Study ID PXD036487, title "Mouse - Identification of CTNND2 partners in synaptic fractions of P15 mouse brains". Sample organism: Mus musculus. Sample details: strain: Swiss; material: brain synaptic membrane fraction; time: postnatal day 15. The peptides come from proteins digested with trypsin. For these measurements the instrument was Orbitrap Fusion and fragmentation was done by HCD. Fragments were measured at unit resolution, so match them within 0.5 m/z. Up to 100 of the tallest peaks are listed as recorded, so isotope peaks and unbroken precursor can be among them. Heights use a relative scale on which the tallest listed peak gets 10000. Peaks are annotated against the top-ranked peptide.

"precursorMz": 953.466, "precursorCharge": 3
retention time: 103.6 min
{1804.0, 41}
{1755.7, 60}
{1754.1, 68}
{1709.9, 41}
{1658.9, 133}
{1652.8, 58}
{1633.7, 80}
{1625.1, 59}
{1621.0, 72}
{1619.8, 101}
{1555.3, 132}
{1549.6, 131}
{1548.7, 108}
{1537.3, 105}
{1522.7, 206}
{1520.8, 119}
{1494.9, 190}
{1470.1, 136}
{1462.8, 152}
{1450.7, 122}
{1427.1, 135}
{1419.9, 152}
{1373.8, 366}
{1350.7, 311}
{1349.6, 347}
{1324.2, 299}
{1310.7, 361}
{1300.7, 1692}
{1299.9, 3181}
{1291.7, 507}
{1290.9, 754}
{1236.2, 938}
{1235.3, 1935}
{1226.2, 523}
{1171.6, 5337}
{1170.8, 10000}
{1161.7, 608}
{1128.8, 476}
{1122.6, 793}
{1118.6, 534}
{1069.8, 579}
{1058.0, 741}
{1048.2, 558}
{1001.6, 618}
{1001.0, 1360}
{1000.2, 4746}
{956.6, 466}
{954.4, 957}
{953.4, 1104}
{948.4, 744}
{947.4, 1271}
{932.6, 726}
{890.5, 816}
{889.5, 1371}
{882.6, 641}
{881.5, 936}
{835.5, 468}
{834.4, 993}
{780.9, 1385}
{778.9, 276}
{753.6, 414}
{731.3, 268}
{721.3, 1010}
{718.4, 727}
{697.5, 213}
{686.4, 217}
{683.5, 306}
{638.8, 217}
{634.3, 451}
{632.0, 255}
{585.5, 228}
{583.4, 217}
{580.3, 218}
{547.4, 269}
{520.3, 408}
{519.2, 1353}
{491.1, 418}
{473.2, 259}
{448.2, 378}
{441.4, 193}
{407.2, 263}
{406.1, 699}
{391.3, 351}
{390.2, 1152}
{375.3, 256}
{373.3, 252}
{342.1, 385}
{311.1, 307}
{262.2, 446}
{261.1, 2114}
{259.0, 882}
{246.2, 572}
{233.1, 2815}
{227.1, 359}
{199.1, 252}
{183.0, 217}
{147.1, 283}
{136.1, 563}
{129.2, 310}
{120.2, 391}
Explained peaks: y1 (147.1) | y2 (246.2) | y4 (448.2) | y5 (547.4) | y6 (634.3) | y7 (721.3) | y8 (834.4) | y12 (1310.7) | y18^2 (1000.2) | y21^2 (1170.8) | y21^3 (780.9) | y22^2 (1235.3) | y23^2 (1299.9) | b2 (261.1) | b3 (390.2) | b4 (519.2) | b13 (1548.7) | b16^2 (956.6) | y1-18 (129.2) | a2 (233.1) | b3+i (391.3) | b4+i (520.3) | y8+i (835.5)
Ranking:
1) LFEEPEDPSNRSFFSEIISSVSDVK - 0.99
PTMs: none | Elemental formula: C127H192N30O45 | Monoisotopic mass: 2857.3658 Da | Intensity explained: 48% | Bond coverage: 13 of 24 | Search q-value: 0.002 | Organism: Mus musculus